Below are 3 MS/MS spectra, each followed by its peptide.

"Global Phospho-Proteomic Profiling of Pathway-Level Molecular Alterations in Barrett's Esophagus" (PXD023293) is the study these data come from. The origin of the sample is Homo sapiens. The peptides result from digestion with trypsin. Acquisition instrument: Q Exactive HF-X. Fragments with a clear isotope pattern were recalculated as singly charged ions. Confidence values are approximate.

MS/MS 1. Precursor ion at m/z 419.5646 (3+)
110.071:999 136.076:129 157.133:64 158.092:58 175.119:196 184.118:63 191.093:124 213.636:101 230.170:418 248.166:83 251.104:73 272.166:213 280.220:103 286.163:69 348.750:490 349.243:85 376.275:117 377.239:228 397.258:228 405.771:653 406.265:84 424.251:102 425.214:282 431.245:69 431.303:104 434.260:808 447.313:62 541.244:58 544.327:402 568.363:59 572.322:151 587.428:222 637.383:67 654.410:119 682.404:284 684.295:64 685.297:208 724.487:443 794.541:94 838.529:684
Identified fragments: 175.12 (y1 +R), 184.12 (b1^2+ +(tmt)-H), 424.25 (b2 +G), 158.09 (y1-NH3), 110.07 (imm H), 230.17 (cleaved tag)
Best match: (tmt)-HGVESTLER
Confidence in the match: strong, 90%
Other candidates: n/a
Bond coverage: 3 of 8
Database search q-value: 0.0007

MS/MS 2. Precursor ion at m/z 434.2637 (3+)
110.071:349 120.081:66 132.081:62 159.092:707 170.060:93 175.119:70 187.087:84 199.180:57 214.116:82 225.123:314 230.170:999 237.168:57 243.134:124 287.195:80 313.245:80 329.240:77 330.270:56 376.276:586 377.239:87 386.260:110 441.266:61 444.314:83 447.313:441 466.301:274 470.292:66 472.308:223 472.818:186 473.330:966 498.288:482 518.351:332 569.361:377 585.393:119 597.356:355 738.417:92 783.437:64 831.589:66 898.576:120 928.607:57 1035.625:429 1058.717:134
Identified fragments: 376.28 (y1 +K(tmt)), 447.31 (y2 +A), 518.35 (y3 +A), 287.20 (b1 +(tmt)-G), 441.27 (b3 +PG), 498.29 (b4 +G), 597.36 (b5 +V), 783.44 (b6 +W), 470.29 (a4), 569.36 (a5), 159.09 (imm W), 230.17 (cleaved tag)
Best match: (tmt)-GPGGVWAAK(tmt)
Confidence in the match: very strong, 99%
Other candidates: n/a
Bond coverage: 7 of 8
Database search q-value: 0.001

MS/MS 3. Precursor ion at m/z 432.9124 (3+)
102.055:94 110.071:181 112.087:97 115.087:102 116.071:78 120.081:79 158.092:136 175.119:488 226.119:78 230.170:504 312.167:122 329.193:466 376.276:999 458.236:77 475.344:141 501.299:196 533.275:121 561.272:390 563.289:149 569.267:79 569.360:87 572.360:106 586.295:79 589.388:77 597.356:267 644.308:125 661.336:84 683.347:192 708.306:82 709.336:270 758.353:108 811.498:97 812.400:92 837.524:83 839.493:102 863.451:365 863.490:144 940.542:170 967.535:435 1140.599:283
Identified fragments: 175.12 (y1 +R), 329.19 (y3 +PG), 458.24 (y4 +E), 586.30 (y5 +Q), 683.35 (y6 +P), 501.30 (b2 +(tmt)-DR), 839.49 (b5 +LPQ), 158.09 (y1-NH3), 312.17 (y3-NH3), 569.27 (y5-NH3), 597.36 (b3-NH3), 811.50 (a5), 102.06 (imm E), 112.09 (imm R-NH3), 230.17 (cleaved tag)
Best match: (tmt)-DRLPQEPGR
Confidence in the match: very strong, 99%
Other candidates: n/a
Bond coverage: 6 of 8
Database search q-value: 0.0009